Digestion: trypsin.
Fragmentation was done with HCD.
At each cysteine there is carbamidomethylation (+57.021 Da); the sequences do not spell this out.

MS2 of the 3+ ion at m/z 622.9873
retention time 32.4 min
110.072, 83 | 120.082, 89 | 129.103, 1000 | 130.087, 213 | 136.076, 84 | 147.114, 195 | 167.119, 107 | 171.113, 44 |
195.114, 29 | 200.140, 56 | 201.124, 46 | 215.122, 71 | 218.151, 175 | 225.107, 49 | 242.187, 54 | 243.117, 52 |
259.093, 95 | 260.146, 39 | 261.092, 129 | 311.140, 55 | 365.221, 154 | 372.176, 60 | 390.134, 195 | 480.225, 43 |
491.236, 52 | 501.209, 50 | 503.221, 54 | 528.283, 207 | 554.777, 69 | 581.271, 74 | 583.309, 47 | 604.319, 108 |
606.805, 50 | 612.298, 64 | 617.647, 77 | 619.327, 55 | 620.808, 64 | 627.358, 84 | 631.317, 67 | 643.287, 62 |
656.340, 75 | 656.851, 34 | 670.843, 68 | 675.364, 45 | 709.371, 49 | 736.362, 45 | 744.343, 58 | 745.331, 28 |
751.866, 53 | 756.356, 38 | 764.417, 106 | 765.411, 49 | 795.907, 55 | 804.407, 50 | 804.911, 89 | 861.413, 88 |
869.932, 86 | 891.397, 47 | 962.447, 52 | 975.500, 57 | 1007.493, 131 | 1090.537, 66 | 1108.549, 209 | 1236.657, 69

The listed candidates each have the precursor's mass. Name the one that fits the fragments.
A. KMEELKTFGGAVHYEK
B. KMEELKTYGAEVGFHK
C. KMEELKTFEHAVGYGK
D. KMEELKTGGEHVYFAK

Candidate D. Matching the b and y ions to the spectrum gives 10 for A, 10 for B, 10 for C and 17 for D.

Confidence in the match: 99%
Fragment annotation:
110.072  immonium H
120.082  immonium F
129.103  y(1)-H2O
130.087  y(1)-NH3
136.076  immonium Y
147.114  y(1)
200.140  y(2)-H2O
201.124  y(2)-NH3
218.151  y(2)
242.187  internal-LK
243.117  b(2)-NH3
259.093  internal-EE
260.146  b(2)
261.092  internal-ME
311.140  internal-YF
365.221  y(3)
372.176  internal-EEL
390.134  internal-MEE
501.209  b(4)-NH3
503.221  internal-MEEL
528.283  y(4)
554.777  y(10)++
612.298  b(11)-NH3++
620.808  b(11)++
627.358  y(5)
631.317  b(5)
675.364  y(12)++
751.866  b(13)++
764.417  y(6)
795.907  y(14)-NH3++
804.407  y(14)++
804.911  y(14)++ isotope
861.413  y(15)-NH3++
869.932  y(15)++
1007.493  y(9)
1090.537  y(10)-H2O
1108.549  y(10)
1236.657  y(11)